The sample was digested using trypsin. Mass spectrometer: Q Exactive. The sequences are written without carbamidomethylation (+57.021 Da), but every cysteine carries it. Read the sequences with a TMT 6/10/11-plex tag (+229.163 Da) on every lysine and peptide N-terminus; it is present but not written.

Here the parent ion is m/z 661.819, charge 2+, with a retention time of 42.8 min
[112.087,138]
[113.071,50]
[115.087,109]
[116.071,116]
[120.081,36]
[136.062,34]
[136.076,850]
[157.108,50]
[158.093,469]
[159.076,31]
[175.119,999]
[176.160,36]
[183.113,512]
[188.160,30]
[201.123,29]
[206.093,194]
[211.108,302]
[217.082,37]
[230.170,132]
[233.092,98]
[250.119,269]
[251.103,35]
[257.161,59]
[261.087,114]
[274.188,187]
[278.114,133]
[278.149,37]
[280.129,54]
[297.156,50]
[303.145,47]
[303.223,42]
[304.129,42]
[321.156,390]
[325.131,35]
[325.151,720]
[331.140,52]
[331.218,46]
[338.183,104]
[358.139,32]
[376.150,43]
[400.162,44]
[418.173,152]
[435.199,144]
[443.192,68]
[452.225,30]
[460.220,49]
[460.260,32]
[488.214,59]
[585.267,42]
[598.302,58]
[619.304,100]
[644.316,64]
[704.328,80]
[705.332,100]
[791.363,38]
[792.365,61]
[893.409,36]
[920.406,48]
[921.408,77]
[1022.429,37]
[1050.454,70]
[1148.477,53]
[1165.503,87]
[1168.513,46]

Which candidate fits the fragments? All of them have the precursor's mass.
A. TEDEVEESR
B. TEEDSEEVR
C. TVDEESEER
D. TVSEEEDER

The answer is B. b and y ions matched in the spectrum: 5 for A, 8 for B, 2 for C and 2 for D.

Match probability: 0.99
Labelled peaks: imm(R-NH3) = 112.087, y1-H2O = 157.108, y1-NH3 = 158.093, y1 = 175.119, cleaved tag = 230.170, y2-NH3 = 257.161, y2 = 274.188, a1 = 303.223, b1 = 331.218, b2 = 460.260, y5 = 619.304, b4 = 704.328, b5 = 791.363, b6 = 920.406